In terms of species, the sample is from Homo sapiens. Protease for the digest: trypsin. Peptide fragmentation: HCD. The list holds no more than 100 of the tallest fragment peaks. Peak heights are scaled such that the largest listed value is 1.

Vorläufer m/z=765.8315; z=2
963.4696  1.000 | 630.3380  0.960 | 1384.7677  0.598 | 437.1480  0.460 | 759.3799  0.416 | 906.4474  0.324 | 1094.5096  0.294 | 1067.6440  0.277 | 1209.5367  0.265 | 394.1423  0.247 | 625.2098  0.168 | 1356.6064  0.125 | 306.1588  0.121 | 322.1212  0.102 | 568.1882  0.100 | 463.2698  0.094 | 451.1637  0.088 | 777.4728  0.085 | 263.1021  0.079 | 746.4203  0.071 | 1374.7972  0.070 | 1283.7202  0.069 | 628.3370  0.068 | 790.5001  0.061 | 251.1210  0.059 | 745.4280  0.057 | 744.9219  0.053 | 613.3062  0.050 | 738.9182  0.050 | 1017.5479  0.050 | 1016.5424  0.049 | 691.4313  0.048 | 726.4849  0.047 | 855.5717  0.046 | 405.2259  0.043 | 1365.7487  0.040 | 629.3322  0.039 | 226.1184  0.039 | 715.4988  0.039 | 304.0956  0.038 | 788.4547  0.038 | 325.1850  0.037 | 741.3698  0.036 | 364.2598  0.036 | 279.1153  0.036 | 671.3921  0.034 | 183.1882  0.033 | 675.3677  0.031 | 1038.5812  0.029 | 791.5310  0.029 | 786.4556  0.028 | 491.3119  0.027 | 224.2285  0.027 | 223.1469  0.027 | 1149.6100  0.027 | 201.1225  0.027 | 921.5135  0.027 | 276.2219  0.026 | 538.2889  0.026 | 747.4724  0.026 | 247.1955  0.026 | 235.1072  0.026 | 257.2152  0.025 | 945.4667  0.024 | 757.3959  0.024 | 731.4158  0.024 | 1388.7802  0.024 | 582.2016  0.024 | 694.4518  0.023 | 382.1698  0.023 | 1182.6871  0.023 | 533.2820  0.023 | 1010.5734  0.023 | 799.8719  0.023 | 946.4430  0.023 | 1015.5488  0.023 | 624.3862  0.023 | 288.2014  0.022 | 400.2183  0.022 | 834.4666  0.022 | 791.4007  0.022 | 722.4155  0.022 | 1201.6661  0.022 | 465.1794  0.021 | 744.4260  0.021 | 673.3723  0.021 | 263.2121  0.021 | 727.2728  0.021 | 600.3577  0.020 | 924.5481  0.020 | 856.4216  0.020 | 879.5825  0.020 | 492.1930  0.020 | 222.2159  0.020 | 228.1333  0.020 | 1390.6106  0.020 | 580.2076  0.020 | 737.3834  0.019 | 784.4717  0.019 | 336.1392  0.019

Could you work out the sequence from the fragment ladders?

The precursor ion at m/z 765.8315 carries charge 2+, so its neutral mass is 1529.648 Da.

y series (read from the C-terminus; start 19.018, water plus a proton):
y2 306.1588: +287.1410 = a mass that would fit M + R, or T + W
y3 405.2259: +99.0671 = V
y4 533.2820: +128.0561 = Q
y5 630.3380: +97.0560 = P
y6 759.3799: +129.0419 = E
y7 906.4474: +147.0675 = F
y8 963.4696: +57.0222 = G
y9 1094.5096: +131.0400 = M
y10 1209.5367: +115.0271 = D
y11 1356.6064: +147.0697 = F
Spacing between the final y ion and MH+: 174.05 = possibly S + S

Here is the b series, read from the N-terminus and starting from a proton (1.007):
b(n) 322.1212: +321.1139 = an unresolved gap
b(n) 437.1480: +115.0268 = D
b(n) 568.1882: +131.0402 = M
b(n) 625.2098: +57.0216 = G

These singly charged ions give only part of the sequence: {174.05}FDMGFEPQV{287.1410}.

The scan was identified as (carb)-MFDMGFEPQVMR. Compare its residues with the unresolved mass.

Gap 174.05 -> (carb)-M (174.046)
Gap 287.1410 -> MR (287.142)
Its calculated mass is 1529.647 Da, and the precursor gives 1529.648.

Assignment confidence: firm
Marked peaks:
mz,ion
963.4696,y8
630.3380,y5
437.1480,b3
759.3799,y6
906.4474,y7
1094.5096,y9
1209.5367,y10
394.1423,int. FDM
625.2098,b5
1356.6064,y11
306.1588,y2
322.1212,b2
568.1882,b4
451.1637,int. FDMG
263.1021,int. FD
613.3062,y5-NH3
405.2259,y3
226.1184,int. PQ
304.0956,int. DMG
325.1850,int. PQV
741.3698,y6-H2O
235.1072,int. FD-CO
945.4667,y8-H2O
533.2820,y4
946.4430,y8-NH3
465.1794,int. MGFE
228.1333,int. QV
336.1392,int. MGF